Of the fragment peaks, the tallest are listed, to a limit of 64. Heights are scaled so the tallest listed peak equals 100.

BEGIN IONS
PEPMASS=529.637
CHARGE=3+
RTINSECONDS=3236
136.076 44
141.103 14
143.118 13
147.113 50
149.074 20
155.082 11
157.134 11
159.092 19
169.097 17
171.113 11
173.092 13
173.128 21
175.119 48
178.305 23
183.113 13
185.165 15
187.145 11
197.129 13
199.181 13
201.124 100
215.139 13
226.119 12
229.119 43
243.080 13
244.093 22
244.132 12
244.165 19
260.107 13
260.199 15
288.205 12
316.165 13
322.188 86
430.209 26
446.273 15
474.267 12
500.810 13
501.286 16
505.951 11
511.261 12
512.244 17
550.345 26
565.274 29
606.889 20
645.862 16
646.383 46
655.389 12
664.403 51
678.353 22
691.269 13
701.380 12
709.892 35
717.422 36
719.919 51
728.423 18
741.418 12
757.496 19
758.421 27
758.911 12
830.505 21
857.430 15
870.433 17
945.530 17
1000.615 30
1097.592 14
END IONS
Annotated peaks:
ion	m/z
y1 +K	147.113
y2 +I	260.199
y6	757.496
y8 +DK	1000.615
y8(2+)	500.810
y9(2+) +V	550.345
y10(2+) +L	606.889
y11(2+) +D	664.403
y12(2+) +Q	728.423
b2 +MQ	260.107
y11-H2O(2+)	655.389
y12-NH3(2+)	719.919
b2-NH3	243.080
Sequence: MQDLVDKLQQKIK
Match probability: 0.99
Modifications: none; Matched intensity: 23%; Backbone bonds with an ion: 8 of 12; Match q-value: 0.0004; Precursor neutral mass: 1585.889 Da; Order not shown by the fragments: D6-K7, L8-K11

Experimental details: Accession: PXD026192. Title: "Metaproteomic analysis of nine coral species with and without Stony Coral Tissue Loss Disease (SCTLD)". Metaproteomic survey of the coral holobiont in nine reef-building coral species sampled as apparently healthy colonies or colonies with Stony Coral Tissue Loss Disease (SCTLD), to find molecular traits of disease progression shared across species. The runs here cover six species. Experimental condition: organism: Pseudodiploria strigosa; material: coral nubbin (tissue with skeleton). Digestion: trypsin. What were the spectra measured on? Orbitrap Fusion Lumos.